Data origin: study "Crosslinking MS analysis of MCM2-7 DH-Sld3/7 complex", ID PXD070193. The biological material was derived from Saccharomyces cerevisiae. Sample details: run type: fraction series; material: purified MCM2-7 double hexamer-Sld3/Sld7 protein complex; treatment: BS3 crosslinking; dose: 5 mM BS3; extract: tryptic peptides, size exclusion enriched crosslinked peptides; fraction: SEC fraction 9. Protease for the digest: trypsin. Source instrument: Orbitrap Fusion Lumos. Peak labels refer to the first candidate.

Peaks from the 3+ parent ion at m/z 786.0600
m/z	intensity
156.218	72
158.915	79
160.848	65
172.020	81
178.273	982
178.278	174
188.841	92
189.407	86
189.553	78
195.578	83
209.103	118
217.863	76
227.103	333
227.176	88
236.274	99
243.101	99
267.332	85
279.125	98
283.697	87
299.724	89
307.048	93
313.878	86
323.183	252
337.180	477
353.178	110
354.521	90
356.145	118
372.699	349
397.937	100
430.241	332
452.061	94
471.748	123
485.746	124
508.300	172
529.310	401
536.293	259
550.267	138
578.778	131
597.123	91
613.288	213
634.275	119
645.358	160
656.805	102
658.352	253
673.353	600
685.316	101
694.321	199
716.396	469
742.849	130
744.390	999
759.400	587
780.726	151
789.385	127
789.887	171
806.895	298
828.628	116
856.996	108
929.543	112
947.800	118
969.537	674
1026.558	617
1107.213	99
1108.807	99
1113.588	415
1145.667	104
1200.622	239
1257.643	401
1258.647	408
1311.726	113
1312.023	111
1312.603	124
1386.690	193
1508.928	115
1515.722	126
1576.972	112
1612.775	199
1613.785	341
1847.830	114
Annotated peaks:
209.103	int(HA)
227.103	int(PE)
337.180	b5^2
356.145	int(PEE)
372.699	b6^2
430.241	y4
485.746	b8^2
508.300	a4
529.310	y5
536.293	b4
550.267	b9^2
578.778	b10^2
613.288	b11-H2O^2
645.358	a5
656.805	b12-H2O^2
658.352	y6
673.353	b5
685.316	b13-H2O^2
694.321	b13^2
716.396	a6
742.849	b14^2
744.390	b6
759.400	y7
806.895	y16^2
969.537	y9
1026.558	y10
1113.588	y11
1200.622	y12
1257.643	y13
1258.647	y13 isotope
1312.603	b12-H2O
1386.690	y14
1515.722	y15
1612.775	y16
1613.785	y16 isotope
Match: REHLHAPEEGSSGPLTEVGTPR, probability 99%
Modifications: none; Chemical formula: C99H158N32O35; Calculated mass: 2355.1567 Da; Explained intensity: 66%; Cleavages seen: 15 of 21; Source protein: DNA replication licensing factor MCM3 (MCM3, P24279); Species: Saccharomyces cerevisiae